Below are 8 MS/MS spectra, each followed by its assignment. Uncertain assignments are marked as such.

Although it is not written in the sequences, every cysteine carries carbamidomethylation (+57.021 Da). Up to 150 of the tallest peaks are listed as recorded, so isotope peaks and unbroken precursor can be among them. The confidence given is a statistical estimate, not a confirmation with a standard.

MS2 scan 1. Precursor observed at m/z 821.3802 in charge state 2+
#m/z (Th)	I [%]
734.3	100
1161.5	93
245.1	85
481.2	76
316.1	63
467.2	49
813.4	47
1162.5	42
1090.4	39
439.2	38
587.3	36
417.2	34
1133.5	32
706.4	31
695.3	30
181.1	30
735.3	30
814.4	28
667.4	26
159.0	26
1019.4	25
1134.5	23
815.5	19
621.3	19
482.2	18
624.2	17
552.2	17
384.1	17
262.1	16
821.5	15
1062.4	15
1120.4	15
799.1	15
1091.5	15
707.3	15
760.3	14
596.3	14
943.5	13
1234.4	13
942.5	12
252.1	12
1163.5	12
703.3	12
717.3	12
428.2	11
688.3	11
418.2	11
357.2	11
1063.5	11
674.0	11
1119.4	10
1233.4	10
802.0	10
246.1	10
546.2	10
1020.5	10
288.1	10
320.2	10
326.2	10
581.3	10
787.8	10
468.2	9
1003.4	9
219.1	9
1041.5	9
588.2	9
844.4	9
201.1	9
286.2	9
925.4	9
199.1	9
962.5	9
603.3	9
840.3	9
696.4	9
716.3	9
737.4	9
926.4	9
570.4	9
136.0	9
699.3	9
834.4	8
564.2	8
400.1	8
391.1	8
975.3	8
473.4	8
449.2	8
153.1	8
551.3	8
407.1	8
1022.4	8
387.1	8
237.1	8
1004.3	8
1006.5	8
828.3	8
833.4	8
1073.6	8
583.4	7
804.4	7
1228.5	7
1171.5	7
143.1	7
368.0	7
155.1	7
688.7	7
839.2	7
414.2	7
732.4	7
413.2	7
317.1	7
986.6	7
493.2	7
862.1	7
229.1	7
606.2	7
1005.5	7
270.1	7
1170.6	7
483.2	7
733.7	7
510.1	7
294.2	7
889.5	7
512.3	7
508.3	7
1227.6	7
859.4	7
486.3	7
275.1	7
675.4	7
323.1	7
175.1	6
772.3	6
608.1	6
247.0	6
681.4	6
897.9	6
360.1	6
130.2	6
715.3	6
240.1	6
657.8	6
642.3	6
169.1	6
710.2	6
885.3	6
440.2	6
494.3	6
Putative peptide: ANSGHPGLPMGAAPM[Oxidation]AF
Chance of being right: 98%
Other candidates: none close
Mods: oxidation on M15 | Mass error: +1.2 ppm | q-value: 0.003 | From protein: Transketolase (Tery_0450, Q119B5) | Observed mass: 1640.746 Da
Annotation: y(2) at 237.1 | y(3) at 384.1 | y(4) at 481.2 | y(5) at 552.2 | b(5) at 467.2 | b(6) at 564.2 | b(7) at 621.3 | b(8) at 734.3 | b(10) at 962.5 | b(11) at 1019.4 | b(12) at 1090.4 | b(13) at 1161.5 | b(2)-NH3 at 169.1 | b(5)-H2O at 449.2 | b(6)-H2O at 546.2 | b(7)-H2O at 603.3 | b(8)-H2O at 716.3 | b(8)-NH3 at 717.3 | b(12)-NH3 at 1073.6 | a(3) at 245.1 | a(5) at 439.2 | b(5) isotope at 468.2 | y(4) isotope at 482.2 | b(8) isotope at 735.3 | b(11) isotope at 1020.5 | b(12) isotope at 1091.5 | b(13) isotope at 1162.5

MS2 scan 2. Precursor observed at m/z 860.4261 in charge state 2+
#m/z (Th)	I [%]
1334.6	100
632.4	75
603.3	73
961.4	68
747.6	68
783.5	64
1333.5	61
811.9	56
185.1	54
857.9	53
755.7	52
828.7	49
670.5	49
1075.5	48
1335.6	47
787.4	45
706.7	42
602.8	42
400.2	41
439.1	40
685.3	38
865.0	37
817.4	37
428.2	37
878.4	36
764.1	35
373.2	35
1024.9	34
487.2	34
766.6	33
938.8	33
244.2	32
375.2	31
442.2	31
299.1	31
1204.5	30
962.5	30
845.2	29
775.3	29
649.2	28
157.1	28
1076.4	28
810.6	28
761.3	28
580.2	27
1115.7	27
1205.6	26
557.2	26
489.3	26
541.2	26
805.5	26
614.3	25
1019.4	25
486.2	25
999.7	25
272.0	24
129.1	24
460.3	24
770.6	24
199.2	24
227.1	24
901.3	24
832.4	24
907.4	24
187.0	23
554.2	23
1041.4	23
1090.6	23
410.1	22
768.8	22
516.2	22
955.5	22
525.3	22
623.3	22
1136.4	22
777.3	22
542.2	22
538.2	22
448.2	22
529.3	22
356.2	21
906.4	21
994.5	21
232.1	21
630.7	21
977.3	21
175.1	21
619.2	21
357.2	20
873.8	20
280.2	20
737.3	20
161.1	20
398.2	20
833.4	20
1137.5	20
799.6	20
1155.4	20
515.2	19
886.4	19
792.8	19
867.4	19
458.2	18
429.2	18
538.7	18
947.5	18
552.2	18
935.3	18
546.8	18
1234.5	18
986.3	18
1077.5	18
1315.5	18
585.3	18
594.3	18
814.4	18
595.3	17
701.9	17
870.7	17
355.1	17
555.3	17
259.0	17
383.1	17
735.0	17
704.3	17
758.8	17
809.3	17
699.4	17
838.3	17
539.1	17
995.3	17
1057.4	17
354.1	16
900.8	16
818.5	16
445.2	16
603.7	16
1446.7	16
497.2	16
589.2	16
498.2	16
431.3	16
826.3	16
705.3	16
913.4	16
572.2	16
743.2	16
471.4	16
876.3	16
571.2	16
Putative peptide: AGEGLKEFENEEIIAA
Chance of being right: 85%
Other candidates: anything else (confidence 15%)
Mods: none | Mass error: +0.8 ppm | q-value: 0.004 | From protein: VWFA domain-containing protein (Tery_3508, Q10YS6) | Observed mass: 1718.838 Da
Annotation: y(2) at 161.1 | y(5) at 516.2 | b(2) at 129.1 | b(5) at 428.2 | b(7) at 685.3 | b(8) at 832.4 | b(9) at 961.4 | b(10) at 1075.5 | b(11) at 1204.5 | b(11)++ at 602.8 | b(12) at 1333.5 | b(13) at 1446.7 | b(5)-H2O at 410.1 | b(6)-H2O at 538.2 | b(8)-H2O at 814.4 | b(10)-H2O at 1057.4 | b(12)-H2O at 1315.5 | a(5) at 400.2 | b(9) isotope at 962.5 | b(10) isotope at 1076.4 | b(11) isotope at 1205.6

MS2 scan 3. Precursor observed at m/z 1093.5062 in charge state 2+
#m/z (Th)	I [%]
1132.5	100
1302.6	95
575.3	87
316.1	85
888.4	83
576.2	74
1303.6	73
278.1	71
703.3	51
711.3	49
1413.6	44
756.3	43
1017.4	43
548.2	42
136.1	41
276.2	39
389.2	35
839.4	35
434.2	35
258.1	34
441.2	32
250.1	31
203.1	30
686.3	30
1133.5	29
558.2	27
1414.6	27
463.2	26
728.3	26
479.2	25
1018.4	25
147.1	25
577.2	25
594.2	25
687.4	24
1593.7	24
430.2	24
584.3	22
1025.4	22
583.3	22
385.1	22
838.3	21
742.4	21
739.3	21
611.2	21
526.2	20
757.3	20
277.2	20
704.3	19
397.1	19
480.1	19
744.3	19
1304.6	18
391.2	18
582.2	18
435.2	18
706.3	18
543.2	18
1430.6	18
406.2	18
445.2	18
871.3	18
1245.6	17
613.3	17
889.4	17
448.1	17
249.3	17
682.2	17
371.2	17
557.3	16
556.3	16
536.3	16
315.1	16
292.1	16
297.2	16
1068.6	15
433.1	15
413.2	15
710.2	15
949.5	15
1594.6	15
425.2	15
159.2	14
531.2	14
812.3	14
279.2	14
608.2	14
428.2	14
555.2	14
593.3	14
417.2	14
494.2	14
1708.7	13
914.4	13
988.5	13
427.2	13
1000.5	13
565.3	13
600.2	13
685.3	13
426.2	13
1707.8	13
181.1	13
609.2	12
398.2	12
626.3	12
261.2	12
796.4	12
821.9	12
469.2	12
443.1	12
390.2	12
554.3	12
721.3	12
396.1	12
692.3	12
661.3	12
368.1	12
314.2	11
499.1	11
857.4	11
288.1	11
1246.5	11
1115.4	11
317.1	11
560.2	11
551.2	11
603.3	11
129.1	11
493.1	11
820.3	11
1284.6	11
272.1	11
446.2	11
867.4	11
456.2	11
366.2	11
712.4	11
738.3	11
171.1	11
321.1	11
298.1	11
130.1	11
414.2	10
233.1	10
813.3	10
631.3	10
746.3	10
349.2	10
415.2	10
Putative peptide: SDIYNYQGLDEGQQWLEK
Chance of being right: 99%
Other candidates: none close
Mods: none | Mass error: +0.7 ppm | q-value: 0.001 | From protein: Single-stranded nucleic acid binding R3H (Tery_4711, Q10VQ0) | Observed mass: 2184.998 Da
Annotation: y(1) at 147.1 | y(2) at 276.2 | y(3) at 389.2 | y(4) at 575.3 | y(5) at 703.3 | y(7) at 888.4 | y(8) at 1017.4 | y(9) at 1132.5 | y(10) at 1245.6 | y(11) at 1302.6 | y(12) at 1430.6 | y(13) at 1593.7 | y(14) at 1707.8 | b(2) at 203.1 | b(3) at 316.1 | b(4) at 479.2 | b(5) at 593.3 | b(6) at 756.3 | y(1)-H2O at 129.1 | y(2)-H2O at 258.1 | y(3)-H2O at 371.2 | y(4)-H2O at 557.3 | y(5)-H2O at 685.3 | y(5)-NH3 at 686.3 | y(8)-NH3 at 1000.5 | y(9)-NH3 at 1115.4 | y(11)-H2O at 1284.6 | b(6)-H2O at 738.3 | b(6)-NH3 at 739.3 | b(7)-NH3 at 867.4 | a(3) at 288.1 | a(5) at 565.3 | a(6) at 728.3 | Y immonium at 136.1 | W immonium at 159.2 | y(3) isotope at 390.2 | y(5) isotope at 704.3 | b(6) isotope at 757.3 | y(7) isotope at 889.4 | y(8) isotope at 1018.4 | y(9) isotope at 1133.5 | y(10) isotope at 1246.5 | y(11) isotope at 1303.6 | y(13) isotope at 1594.6 | y(14) isotope at 1708.7

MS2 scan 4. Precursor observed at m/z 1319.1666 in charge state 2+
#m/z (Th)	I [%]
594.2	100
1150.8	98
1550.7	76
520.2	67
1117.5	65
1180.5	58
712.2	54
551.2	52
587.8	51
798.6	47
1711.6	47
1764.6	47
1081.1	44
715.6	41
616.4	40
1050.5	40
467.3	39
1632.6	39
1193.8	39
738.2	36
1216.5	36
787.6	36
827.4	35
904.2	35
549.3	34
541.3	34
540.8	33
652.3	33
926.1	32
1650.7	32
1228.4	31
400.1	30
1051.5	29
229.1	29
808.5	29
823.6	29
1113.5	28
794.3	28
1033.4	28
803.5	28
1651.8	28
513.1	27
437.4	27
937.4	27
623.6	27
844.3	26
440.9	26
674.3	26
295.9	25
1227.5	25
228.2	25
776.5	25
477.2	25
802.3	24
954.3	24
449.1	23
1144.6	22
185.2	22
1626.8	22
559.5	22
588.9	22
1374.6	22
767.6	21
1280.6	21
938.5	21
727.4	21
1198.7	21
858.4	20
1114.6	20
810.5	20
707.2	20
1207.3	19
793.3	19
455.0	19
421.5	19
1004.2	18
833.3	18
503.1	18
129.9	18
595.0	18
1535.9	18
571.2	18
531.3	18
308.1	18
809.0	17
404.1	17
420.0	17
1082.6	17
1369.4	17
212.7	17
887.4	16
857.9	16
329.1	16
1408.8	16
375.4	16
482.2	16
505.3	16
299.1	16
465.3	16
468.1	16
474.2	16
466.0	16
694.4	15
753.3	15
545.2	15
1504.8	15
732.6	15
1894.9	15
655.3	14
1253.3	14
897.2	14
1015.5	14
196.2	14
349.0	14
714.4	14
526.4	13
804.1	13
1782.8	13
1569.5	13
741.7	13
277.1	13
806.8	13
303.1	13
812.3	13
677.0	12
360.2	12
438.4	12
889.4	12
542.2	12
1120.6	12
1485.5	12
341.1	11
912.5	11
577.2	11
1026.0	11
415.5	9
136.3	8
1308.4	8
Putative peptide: LVSTQSQLEQNQTELETIQYQR picked at isotope +1
Chance of being right: 90%
Other candidates: none close
Mods: none | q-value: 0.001 | From protein: Methyltransferase FkbM family (Tery_2946, Q110G4) | Observed mass: 2636.319 Da (M+1 peak)
Annotation: y(2) at 303.1 | y(4) at 594.2 | y(5) at 707.2 | y(6) at 808.5 | y(7) at 937.4 | y(8) at 1050.5 | y(10) at 1280.6 | y(11) at 1408.8 | y(13) at 1650.7 | b(6) at 616.4 | b(11) at 1228.4 | y(3)-NH3 at 449.1 | y(4)-NH3 at 577.2 | y(8)-NH3 at 1033.4 | b(7)-NH3 at 727.4 | a(2) at 185.2 | y(8) isotope at 1051.5 | y(13) isotope at 1651.8

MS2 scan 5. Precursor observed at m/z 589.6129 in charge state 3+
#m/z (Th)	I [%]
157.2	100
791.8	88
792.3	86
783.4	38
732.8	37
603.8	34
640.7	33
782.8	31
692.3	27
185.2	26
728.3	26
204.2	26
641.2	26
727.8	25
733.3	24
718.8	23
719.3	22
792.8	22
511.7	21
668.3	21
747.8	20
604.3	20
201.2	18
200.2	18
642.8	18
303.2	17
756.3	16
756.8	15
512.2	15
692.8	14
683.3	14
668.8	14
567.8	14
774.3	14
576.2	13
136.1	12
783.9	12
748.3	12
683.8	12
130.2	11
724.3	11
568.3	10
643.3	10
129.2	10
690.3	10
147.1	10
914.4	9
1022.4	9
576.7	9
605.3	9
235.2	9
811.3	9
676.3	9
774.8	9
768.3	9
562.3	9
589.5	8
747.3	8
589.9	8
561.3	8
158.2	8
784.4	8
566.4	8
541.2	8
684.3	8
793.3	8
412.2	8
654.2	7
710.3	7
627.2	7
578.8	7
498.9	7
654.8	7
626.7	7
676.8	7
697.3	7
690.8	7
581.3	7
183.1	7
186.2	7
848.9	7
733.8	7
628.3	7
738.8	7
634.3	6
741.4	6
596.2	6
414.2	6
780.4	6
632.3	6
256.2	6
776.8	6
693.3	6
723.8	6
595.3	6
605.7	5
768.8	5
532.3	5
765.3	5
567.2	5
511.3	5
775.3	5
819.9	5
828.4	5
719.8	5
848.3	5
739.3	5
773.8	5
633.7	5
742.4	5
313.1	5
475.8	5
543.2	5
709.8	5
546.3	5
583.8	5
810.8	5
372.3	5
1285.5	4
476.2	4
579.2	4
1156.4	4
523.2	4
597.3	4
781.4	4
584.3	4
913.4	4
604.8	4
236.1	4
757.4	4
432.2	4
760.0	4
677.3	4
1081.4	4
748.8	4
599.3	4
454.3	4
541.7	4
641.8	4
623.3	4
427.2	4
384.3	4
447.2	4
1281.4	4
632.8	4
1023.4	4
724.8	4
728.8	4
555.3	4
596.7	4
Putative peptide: AIAQVGAISAGNDEEVGK with a calcium ion in place of two protons (+37.947 Da); the site is not settled
Chance of being right: 90%
Other candidates: none close
From protein: Chaperonin GroEL 2 (groEL2, Q10WQ4) | Observed mass: 1765.817 Da
Annotation: y(1) at 147.1 | y(2) at 204.2 | y(3) at 303.2 | y(4) at 432.2 | y(5) at 561.3 | y(7) at 828.4 | y(11) at 1156.4 | y(13)++ at 642.8 | y(14)++ at 692.3 | y(15)++ at 756.3 | y(16)++ at 791.8 | b(2) at 185.2 | b(3) at 256.2 | b(4) at 384.3 | b(13)++ at 603.8 | b(14)++ at 668.3 | b(15)++ at 732.8 | b(16)++ at 782.8 | a(2) at 157.2

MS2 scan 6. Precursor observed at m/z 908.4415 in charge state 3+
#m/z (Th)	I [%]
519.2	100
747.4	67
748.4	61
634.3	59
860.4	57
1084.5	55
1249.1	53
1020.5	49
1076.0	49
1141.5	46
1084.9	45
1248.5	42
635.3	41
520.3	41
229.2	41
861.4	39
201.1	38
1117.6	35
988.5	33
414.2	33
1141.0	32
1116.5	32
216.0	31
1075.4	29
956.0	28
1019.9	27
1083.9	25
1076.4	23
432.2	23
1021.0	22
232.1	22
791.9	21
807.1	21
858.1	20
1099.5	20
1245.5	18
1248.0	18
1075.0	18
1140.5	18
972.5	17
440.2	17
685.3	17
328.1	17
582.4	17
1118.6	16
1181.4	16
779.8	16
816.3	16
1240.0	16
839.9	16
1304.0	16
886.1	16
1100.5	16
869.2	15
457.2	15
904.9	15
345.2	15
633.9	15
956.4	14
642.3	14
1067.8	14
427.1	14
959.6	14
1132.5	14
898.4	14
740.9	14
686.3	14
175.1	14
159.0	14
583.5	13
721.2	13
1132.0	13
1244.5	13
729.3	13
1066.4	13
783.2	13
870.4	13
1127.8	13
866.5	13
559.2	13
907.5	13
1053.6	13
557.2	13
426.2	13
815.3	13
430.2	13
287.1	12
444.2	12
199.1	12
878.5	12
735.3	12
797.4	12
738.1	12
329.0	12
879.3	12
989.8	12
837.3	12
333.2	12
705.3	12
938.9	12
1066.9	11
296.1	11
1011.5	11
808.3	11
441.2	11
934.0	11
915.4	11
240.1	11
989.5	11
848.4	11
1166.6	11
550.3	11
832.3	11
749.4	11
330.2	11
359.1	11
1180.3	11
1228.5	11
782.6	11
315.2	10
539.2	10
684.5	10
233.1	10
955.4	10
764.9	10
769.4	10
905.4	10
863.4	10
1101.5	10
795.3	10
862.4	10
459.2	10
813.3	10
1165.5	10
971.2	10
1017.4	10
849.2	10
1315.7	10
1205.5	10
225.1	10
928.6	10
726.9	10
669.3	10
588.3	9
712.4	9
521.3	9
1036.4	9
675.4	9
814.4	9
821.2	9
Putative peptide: VESQLQETLDENAQQQLIDSSIGR with a sodium ion in place of a proton (+21.982 Da) (unlocalised)
Chance of being right: 90%
Other candidates: none close
From protein: ATP synthase subunit b (atpF, Q112Z4) | Observed mass: 2722.303 Da
Annotation: y(1) at 175.1 | y(2) at 232.1 | y(3) at 345.2 | y(4) at 432.2 | y(5) at 519.2 | y(6) at 634.3 | y(7) at 747.4 | y(8) at 860.4 | y(9) at 988.5 | y(10) at 1116.5 | y(12) at 1315.7 | y(15)++ at 848.4 | y(16)++ at 904.9 | y(17)++ at 955.4 | y(18)++ at 1019.9 | y(19)++ at 1084.5 | y(20)++ at 1141.0 | y(22)++ at 1248.5 | b(2) at 229.2 | b(4) at 444.2 | b(5) at 557.2 | b(6) at 685.3 | b(8) at 915.4 | b(10) at 1165.5 | y(4)-H2O at 414.2 | y(7)-H2O at 729.3 | y(10)-NH3 at 1099.5 | b(4)-NH3 at 427.1 | b(5)-H2O at 539.2 | b(8)-NH3 at 898.4 | a(2) at 201.1 | y(5) isotope at 520.3 | y(8) isotope at 861.4 | y(9) isotope at 989.5 | y(10)-NH3 isotope at 1100.5

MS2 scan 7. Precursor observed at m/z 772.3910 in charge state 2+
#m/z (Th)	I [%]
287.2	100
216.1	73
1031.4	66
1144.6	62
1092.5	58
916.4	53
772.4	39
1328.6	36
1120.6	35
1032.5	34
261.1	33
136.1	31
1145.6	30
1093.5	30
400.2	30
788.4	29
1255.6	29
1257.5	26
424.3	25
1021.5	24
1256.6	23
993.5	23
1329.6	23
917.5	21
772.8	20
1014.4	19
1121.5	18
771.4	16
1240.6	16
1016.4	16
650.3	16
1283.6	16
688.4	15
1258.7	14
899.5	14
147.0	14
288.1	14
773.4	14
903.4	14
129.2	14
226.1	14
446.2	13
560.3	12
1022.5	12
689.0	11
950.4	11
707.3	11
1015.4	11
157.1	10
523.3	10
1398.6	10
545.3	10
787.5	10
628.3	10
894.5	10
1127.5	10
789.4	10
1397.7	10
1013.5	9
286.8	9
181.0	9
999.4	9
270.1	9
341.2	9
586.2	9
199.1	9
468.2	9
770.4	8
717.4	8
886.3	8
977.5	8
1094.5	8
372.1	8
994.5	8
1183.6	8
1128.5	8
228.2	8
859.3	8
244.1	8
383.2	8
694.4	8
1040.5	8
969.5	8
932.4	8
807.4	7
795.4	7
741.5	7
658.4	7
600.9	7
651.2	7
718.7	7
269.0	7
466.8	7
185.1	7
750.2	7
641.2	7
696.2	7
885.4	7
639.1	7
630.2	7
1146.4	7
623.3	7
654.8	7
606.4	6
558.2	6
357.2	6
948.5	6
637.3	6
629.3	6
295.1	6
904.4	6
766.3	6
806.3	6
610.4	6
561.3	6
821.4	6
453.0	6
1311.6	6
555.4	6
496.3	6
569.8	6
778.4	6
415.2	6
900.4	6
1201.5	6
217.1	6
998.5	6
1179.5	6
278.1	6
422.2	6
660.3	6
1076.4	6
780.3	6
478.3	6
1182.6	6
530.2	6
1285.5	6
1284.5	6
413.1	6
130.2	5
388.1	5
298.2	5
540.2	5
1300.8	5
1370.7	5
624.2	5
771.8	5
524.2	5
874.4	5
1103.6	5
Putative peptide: unknown
Observed mass: 1542.767 Da

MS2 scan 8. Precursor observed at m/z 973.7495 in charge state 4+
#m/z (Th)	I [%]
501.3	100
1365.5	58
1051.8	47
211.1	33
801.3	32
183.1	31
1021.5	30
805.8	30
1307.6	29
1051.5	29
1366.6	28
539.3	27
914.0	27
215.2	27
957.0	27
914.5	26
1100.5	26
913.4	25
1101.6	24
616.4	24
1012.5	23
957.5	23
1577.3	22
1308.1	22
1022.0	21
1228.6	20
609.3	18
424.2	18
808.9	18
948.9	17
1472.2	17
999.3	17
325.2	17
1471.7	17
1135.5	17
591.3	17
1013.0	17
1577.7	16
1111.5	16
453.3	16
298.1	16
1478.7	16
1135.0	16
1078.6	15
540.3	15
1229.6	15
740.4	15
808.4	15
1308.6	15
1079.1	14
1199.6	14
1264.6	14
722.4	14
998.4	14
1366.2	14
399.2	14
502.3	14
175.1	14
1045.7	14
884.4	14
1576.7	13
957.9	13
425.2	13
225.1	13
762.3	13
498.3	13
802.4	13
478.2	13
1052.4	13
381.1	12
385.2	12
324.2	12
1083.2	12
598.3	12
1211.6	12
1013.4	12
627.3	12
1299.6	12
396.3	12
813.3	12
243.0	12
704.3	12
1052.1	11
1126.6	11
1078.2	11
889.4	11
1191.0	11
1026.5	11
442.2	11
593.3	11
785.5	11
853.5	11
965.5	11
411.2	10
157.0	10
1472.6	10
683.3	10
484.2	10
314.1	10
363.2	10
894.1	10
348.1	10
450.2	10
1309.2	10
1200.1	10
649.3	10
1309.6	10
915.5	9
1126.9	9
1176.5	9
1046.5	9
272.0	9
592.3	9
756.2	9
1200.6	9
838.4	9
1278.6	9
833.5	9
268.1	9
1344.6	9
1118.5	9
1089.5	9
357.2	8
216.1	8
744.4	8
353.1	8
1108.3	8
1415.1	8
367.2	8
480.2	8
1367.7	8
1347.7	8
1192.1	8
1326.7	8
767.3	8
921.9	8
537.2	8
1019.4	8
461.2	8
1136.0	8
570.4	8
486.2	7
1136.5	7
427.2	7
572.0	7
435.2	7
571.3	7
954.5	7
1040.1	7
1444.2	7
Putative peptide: ELSSPLLPLGGVDSEENIESPIHLHQGEIGQN[Deamidated]GGIVR
Chance of being right: 98%
Other candidates: none close
Mods: deamidation on N32 | Mass error: +1.0 ppm | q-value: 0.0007 | From protein: Hemolysin-type calcium-binding region (Tery_2055, Q113M8) | Observed mass: 3890.969 Da
Annotation: y(1) at 175.1 | y(5) at 501.3 | y(6) at 616.4 | y(7) at 744.4 | y(8) at 801.3 | y(9) at 914.5 | y(11) at 1100.5 | y(12) at 1228.6 | y(14) at 1478.7 | y(18)++ at 957.0 | y(19)++ at 1021.5 | y(20)++ at 1078.2 | y(21)++ at 1135.0 | y(22)++ at 1199.6 | y(24)++ at 1307.6 | y(28)++ at 1471.7 | y(29)+++ at 1019.4 | y(30)++ at 1576.7 | y(30)+++ at 1051.8 | b(2) at 243.0 | b(6) at 627.3 | b(7) at 740.4 | b(13) at 1278.6 | y(4)-NH3 at 427.2 | b(2)-H2O at 225.1 | a(5) at 486.2 | y(5) isotope at 502.3 | y(8) isotope at 802.4 | y(9) isotope at 915.5 | y(12) isotope at 1229.6

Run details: Material from Trichodesmium erythraeum IMS101 was analysed. The sample: strain: IMS101. The proteins had been digested by trypsin. Spectra were acquired on Orbitrap Fusion. The fragment scans are low resolution (about ±0.5 m/z).